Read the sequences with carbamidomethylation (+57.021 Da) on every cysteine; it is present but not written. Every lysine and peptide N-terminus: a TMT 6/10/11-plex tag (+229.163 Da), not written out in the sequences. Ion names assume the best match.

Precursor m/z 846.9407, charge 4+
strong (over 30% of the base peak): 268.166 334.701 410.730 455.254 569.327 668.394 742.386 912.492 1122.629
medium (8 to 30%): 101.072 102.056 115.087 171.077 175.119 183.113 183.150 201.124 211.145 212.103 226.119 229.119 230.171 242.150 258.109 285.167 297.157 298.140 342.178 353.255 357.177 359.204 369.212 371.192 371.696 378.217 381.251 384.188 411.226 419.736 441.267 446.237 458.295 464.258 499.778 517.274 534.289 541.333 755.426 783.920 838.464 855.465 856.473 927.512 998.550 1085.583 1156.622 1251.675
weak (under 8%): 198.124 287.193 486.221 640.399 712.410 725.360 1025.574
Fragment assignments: y1 175.12; y3 359.20; y4 446.24; y5 517.27; y7 742.39; y7^2 371.70; y8 855.47; y9 912.49; y10 1025.57; y11 1122.63; y12 1251.68; b1 287.19; b3 441.27; b4 569.33; b5 668.39; b6 755.43; b7 856.47; b8 927.51; b9 998.55; b10 1085.58; b11 1156.62; y3-NH3 342.18; y7-NH3 725.36; b7-H2O 838.46; a4 541.33; a5 640.40; PL-CO internal 183.15; PQ-CO internal 198.12; LD-CO internal 201.12; PL internal 211.15; PQ internal 226.12; LD internal 229.12; LQ internal 242.15; QE internal 258.11; PLG internal 268.17; PQA internal 297.16; DLQ internal 357.18; LQE internal 371.19; PLGL internal 381.25; PQAS internal 384.19; DLQE internal 486.22; Q immonium 101.07; E immonium 102.06; tag ion 230.17
Possible peptides:
  GPGQVSTAASALS[Phospho]LDLQEVEPLGLPQASPSR (confidence 0.98)
Modified residues: phosphorylation on S13
Chemical formula: C140[13C]4H240N38[15N]O52P
Explained intensity: 74%
Bond coverage: 20 of 30
From protein: Enhancer of mRNA-decapping protein 4 (Edc4, Q3UJB9)
Position in protein: 700-730
Organism: Mus musculus

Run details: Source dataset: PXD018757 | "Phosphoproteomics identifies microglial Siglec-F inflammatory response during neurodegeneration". Sample from Mus musculus. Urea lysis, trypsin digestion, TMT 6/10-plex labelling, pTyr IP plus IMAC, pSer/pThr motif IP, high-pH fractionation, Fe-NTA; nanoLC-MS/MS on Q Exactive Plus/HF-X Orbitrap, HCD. Experimental condition: method: TMT labelled, phosphopeptide enrichment, LC-MS/MS. The digesting enzyme was trypsin. Note that fragmentation was by HCD.